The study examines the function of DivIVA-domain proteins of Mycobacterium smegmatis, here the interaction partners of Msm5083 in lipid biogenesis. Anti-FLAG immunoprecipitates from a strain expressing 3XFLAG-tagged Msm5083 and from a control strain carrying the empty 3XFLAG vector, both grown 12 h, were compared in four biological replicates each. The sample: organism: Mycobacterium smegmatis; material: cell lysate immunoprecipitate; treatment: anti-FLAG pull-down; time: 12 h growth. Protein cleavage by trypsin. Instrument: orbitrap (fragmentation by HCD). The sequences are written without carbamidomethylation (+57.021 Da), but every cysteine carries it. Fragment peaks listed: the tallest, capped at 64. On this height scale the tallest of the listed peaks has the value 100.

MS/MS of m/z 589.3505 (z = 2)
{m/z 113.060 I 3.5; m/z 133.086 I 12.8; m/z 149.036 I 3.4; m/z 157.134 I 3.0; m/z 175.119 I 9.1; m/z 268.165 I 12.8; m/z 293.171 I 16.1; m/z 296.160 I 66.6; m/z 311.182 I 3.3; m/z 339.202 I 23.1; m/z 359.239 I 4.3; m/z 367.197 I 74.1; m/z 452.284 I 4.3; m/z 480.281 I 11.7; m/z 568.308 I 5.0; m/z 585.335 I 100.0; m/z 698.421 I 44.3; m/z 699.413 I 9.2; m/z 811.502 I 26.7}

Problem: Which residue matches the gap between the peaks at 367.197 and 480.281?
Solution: Gap 113.084: leucine or isoleucine (L/I), residue mass 113.084.

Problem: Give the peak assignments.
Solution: 175.119 = y1; 359.239 = y3; 585.335 = y5; 293.171 = y5^2+; 698.421 = y6; 811.502 = y7; 296.160 = b3; 367.197 = b4; 480.281 = b5; 568.308 = y5-NH3; 268.165 = a3; 339.202 = a4; 452.284 = a5

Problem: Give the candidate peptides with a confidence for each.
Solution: (pyro)-QLAALLPELAR 99%

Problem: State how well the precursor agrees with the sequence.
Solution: The computed m/z is 589.3506; the error is therefore -0.2 ppm.